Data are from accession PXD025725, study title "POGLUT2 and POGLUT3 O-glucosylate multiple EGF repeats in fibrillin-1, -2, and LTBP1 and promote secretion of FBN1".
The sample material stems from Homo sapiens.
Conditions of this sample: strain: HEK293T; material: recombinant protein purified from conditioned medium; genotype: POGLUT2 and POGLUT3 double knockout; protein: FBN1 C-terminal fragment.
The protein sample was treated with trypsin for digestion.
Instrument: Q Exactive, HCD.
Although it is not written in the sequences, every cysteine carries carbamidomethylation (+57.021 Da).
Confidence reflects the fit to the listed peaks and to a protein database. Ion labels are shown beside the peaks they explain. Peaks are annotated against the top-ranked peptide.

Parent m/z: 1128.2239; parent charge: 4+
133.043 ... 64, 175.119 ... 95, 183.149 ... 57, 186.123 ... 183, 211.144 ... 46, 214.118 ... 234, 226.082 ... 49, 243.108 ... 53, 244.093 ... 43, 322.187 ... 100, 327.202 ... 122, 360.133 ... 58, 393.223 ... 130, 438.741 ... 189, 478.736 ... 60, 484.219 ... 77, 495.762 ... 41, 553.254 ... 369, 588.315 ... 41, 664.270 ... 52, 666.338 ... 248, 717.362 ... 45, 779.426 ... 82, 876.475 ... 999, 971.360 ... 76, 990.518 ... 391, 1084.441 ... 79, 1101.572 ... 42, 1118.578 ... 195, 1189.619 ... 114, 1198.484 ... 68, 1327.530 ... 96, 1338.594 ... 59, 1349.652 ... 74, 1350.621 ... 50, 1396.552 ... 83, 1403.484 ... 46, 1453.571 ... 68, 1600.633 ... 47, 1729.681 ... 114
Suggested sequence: none found